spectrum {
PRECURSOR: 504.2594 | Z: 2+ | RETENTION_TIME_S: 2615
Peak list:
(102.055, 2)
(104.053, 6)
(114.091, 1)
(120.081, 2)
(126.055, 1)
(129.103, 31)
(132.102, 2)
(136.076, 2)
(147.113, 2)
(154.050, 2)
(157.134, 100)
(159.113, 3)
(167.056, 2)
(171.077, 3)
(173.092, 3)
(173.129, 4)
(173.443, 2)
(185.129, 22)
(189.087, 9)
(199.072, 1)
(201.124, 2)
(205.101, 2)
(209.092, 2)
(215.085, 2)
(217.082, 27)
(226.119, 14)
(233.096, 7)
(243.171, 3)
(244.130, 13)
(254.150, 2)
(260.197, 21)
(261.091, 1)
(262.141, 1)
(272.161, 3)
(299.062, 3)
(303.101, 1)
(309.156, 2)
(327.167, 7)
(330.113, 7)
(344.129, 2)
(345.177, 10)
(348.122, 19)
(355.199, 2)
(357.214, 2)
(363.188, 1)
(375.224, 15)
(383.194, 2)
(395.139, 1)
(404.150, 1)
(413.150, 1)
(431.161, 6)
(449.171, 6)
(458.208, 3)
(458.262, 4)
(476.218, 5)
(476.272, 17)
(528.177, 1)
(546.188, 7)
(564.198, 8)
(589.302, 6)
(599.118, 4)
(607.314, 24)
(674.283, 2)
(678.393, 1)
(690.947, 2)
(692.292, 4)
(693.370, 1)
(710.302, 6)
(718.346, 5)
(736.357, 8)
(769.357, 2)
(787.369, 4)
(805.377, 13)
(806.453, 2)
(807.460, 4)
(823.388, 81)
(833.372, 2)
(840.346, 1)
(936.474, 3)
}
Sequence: AISEMTDKL
Confidence: 99%
Molecular formula: C42H74N10O16S | Precursor mass error: +3.7 ppm | Cleavages seen: 8 of 8 | Protein match: ADP-ribosylation factor 4 (ARF4, P18085) | Species: Homo sapiens | Measured neutral mass: 1006.504 Da | Order taken from the database: none
Interpreted peaks:
* 102.055 = immonium E
* 104.053 = immonium M
* 114.091 = y1-H2O
* 132.102 = y1
* 157.134 = a2
* 173.129 = internal IS-CO
* 185.129 = b2
* 189.087 = internal SE-CO
* 199.072 = internal SE-H2O
* 201.124 = internal IS
* 205.101 = internal MT-CO
* 215.085 = internal MT-H2O
* 217.082 = internal SE
* 233.096 = internal MT
* 243.171 = y2-NH3
* 244.130 = internal DK
* 254.150 = b3-H2O
* 260.197 = y2
* 261.091 = internal EM
* 272.161 = b3
* 327.167 = internal TDK-H2O
* 330.113 = internal SEM-H2O
* 345.177 = internal TDK
* 348.122 = internal SEM
* 357.214 = y3-H2O
* 375.224 = y3
* 383.194 = b4-H2O
* 449.171 = internal SEMT
* 458.262 = y4-H2O
* 476.218 = internal MTDK
* 476.272 = y4
* 589.302 = y5-H2O
* 607.314 = y5
* 718.346 = y6-H2O
* 736.357 = y6
* 805.377 = y7-H2O
* 823.388 = y7
* 936.474 = y8

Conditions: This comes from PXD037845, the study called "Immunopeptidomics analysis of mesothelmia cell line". The sample was taken from Homo sapiens. Prep note: protease digestion skipped. Note that the instrument was Orbitrap Fusion.